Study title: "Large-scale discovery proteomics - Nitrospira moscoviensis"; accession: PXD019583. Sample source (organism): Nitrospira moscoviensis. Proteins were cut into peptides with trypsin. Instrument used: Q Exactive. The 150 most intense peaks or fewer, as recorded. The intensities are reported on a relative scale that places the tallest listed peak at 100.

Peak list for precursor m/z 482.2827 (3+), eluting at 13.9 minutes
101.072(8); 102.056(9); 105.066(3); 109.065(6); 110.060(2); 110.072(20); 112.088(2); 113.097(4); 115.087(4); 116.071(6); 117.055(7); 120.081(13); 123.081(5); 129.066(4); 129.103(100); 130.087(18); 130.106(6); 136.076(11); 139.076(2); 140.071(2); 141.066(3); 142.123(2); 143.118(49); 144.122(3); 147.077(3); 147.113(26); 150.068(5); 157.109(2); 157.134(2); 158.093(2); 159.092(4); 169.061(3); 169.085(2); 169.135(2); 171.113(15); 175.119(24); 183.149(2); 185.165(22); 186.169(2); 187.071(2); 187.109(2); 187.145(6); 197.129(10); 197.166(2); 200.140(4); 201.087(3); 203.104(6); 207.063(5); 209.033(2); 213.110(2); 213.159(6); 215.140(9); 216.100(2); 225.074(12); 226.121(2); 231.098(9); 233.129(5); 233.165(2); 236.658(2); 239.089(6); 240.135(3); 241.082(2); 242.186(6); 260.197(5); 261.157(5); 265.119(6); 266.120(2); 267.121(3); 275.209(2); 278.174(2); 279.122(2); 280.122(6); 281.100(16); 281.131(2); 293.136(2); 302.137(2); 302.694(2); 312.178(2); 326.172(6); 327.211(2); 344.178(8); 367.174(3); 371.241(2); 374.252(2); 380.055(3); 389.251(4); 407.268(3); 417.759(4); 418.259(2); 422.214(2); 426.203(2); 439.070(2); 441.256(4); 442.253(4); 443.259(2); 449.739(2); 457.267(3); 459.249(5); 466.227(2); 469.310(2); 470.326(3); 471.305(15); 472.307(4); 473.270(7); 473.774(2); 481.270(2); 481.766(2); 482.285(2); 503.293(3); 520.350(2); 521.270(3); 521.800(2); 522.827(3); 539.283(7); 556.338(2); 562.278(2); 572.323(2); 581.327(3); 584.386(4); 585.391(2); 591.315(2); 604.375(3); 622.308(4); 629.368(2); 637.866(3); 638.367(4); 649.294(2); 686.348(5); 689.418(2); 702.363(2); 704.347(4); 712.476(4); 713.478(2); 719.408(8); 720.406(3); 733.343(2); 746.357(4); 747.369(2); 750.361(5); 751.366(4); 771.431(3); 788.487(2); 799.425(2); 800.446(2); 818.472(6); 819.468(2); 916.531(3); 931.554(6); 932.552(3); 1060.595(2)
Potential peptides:
- AVLTELVDSKKNK: 90%
Bonds covered: 10 of 12
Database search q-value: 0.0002
From protein: DNA-directed RNA polymerase subunit beta (rpoB, A0A0K2GAJ6)
Precursor neutral mass: 1443.826 Da
Matched peaks: {"147.113": "y1", "261.157": "y2", "389.251": "y3", "604.375": "y5", "302.694": "y5 2+", "719.408": "y6", "818.472": "y7", "931.554": "y8", "1060.595": "y9", "581.327": "y10 2+", "637.866": "y11 2+", "171.113": "b2", "129.103": "y1-H2O", "130.087": "y1-NH3", "371.241": "y3-H2O", "521.800": "y9-H2O 2+", "572.323": "y10-H2O 2+", "629.368": "y11-NH3 2+", "143.118": "a2", "482.285": "p 3+", "302.137": "internal VDS", "457.267": "internal LTEL", "102.056": "imm E", "130.106": "y1-H2O isotope", "144.122": "a2 isotope", "638.367": "y11 2+ isotope", "720.406": "y6 isotope", "932.552": "y8 isotope"}